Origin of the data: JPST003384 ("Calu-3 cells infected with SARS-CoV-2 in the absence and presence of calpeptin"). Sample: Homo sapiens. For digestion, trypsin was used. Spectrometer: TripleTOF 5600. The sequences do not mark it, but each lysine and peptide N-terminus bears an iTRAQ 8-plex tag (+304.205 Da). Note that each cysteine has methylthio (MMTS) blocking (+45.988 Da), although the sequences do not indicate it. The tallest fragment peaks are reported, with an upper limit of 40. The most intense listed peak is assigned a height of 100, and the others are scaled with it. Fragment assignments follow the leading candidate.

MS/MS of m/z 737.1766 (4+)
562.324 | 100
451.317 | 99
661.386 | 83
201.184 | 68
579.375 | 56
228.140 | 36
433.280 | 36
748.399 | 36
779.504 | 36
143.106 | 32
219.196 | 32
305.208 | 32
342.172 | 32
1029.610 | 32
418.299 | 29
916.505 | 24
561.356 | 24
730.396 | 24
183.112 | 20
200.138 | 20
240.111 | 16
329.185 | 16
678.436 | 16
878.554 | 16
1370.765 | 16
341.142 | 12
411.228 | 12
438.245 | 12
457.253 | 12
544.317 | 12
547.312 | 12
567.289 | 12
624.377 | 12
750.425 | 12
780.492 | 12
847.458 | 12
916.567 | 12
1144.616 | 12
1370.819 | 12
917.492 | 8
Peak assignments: 329.185: int TLN, 433.280: b1, 451.317: y1, 562.324: b2, 579.375: y2, 661.386: b3, 678.436: y3, 730.396: b4-H2O, 779.504: y4, 878.554: y5, 916.505: b6, 1370.765: b10
Possible sequences: {"QEVSPALNNLQQTLNIVTVQK": "very high"}
Chemical formula: C115[13C]14H221N35[15N]2O40 | Calculated monoisotopic mass: 2944.6807 Da | Error: -1.2 ppm | Intensity explained: 47% | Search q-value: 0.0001 | Source protein: Laminin subunit alpha-3 (LAMA3, Q16787) | Residues: 2239-2259 | Protein's organism: Homo sapiens | Neutral mass: 2944.677 Da